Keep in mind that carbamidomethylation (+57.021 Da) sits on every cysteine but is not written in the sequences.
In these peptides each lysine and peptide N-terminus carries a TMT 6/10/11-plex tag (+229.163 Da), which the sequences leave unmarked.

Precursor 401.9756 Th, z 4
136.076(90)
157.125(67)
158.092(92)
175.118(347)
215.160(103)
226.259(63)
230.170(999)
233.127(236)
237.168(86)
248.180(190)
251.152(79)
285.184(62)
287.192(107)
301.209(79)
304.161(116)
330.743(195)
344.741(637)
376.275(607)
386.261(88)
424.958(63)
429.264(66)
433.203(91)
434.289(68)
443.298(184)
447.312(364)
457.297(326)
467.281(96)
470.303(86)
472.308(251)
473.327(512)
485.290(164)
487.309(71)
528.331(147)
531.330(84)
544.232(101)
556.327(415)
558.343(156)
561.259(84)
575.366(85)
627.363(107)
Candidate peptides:
  TKPQMQEER (prob. 99%)
Elemental formula: C62[13C]8H119N17[15N]2O21S | Calculated monoisotopic mass: 1603.8758 Da | Species: Homo sapiens | Precursor neutral mass: 1603.873 Da
Fragment assignments: y1-17 158.092, y1 175.118, cleaved tag 230.170, y2 304.161, b2^2 344.741, y3 433.203, b4^2 457.297, y4-17 544.232, y4 561.259

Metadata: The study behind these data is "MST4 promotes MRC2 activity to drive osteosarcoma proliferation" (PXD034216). The sample was obtained from Homo sapiens. The sample: strain: SaOS-2; material: osteosarcoma cells; tmt mix: MST4 overexpression and empty vector control, three replicates each. Protease: trypsin. How were the spectra acquired? On Orbitrap Fusion, using HCD.